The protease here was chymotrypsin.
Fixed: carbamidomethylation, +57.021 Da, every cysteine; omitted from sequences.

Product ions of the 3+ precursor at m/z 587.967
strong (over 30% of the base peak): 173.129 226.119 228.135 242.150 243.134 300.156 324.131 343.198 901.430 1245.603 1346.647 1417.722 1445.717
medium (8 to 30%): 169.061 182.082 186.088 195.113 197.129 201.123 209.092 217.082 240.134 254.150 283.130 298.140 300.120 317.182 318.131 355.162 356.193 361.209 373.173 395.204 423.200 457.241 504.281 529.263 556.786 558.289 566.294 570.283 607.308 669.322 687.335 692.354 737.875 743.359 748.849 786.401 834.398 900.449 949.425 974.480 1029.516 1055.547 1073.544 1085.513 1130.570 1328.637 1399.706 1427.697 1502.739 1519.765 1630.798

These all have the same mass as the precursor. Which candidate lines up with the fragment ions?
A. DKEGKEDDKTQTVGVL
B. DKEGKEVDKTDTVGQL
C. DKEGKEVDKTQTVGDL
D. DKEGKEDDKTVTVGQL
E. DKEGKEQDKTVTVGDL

It is B, DKEGKEVDKTDTVGQL. Matches among the b and y ions: 4 for A, 13 for B, 8 for C, 9 for D and 4 for E.

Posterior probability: 99%
Assigned peaks: 317.182 y3 +GQL, 373.173 b3 +DKE, 558.289 b5 +GK, 687.335 b6 +E, 786.401 b7 +V, 901.430 b8 +D, 1029.516 b9 +K, 1130.570 b10 +T, 1245.603 b11 +D, 1346.647 b12 +T, 1445.717 b13 +V, 1502.739 b14 +G, 1630.798 b15 +Q, 242.150 y2-H2O, 243.134 y2-NH3, 300.156 y3-NH3, 226.119 b2-H2O, 355.162 b3-H2O, 669.322 b6-H2O, 556.786 b10-H2O 2+, 1328.637 b12-H2O, 1427.697 b13-H2O, 743.359 b14-NH3 2+, 1417.722 a13, 173.129 int(TV-CO), 186.088 int(GQ), 201.123 int(TV), 217.082 int(TD), 300.120 int(TDT-H2O), 318.131 int(TDT), 343.198 int(VDK)